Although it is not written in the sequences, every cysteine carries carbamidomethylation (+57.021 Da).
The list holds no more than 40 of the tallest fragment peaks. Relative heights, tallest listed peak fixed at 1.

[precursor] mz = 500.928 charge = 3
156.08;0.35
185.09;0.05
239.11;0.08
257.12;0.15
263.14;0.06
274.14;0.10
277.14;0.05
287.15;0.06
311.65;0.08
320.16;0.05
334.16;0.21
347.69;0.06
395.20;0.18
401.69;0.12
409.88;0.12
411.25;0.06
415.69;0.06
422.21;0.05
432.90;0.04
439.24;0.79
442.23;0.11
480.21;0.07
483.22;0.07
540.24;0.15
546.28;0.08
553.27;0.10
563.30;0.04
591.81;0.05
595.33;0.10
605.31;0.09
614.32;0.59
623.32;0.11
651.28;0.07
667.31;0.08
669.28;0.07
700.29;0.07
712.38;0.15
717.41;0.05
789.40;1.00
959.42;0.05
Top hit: FRNQKDPRANPSA (high)
Calculated mass: 1499.7593 Da | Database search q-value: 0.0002 | Neutral mass: 1499.762 Da
Peak identities: 274.14 [y3] | 712.38 [y7] | 546.28 [b4] | 789.40 [b6] | 395.20 [b6++] | 614.32 [b10++] | 347.69 [y7-H2O++] | 287.15 [b2-NH3] | 605.31 [b10-H2O++] | 439.24 [int(PRAN)] | 623.32 [int(PRANPS)]

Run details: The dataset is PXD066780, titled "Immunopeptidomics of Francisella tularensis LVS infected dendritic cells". The study identifies MHC class II peptides from Francisella tularensis presented by mouse bone marrow-derived dendritic cells infected with the LVS strain or its dsbA deletion mutant, with lipopolysaccharide-stimulated uninfected cells as controls. It also compares the proteomes of in vitro cultured LVS and LVS dsbA mutant bacteria by label-free quantitation. There was no protease digestion in this experiment. The data come from Q Exactive.